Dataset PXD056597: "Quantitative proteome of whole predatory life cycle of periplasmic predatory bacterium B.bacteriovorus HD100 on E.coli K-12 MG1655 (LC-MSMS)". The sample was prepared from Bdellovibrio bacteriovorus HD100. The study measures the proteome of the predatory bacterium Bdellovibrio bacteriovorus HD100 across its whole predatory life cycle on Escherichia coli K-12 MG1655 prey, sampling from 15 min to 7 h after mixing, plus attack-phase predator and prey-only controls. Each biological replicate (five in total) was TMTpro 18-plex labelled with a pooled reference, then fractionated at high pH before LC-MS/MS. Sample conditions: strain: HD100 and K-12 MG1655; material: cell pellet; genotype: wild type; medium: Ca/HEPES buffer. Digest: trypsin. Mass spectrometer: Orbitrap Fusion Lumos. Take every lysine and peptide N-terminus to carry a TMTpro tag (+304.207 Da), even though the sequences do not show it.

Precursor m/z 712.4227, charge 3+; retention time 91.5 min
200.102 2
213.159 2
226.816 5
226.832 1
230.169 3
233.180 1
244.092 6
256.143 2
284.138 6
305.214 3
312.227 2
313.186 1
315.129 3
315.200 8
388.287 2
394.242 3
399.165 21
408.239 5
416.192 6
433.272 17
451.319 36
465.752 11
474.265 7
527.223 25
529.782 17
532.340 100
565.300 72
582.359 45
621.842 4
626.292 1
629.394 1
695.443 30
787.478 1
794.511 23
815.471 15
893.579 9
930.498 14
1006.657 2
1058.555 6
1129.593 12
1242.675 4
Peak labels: y1 (451.319) | y2 (582.359) | y3 (695.443) | y4 (794.511) | y5 (893.579) | y6 (1006.657) | b1 (433.272) | b2 (532.340) | b3 (629.394) | b4 (815.471) | b5 (930.498) | b6 (1058.555) | b7 (1129.593) | b8 (1242.675) | a4 (787.478) | QA internal (200.102) | LV internal (213.159) | DQ internal (244.092) | PW-CO internal (256.143) | PW internal (284.138) | LVV internal (312.227) | QAL internal (313.186) | DQA internal (315.129) | PWD internal (399.165) | PWDQ internal (527.223) | whole tag (305.214)
Peptide call: QVPWDQALVVIMK (near certain, 99%)
Mods: only the fixed ones | Chemical formula: C87[13C]14H165N19[15N]4O24S | Bond coverage: 12 of 12 | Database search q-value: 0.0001 | Organism: Bdellovibrio bacteriovorus | Neutral mass: 2134.246 Da | Residues whose order the peaks leave open: none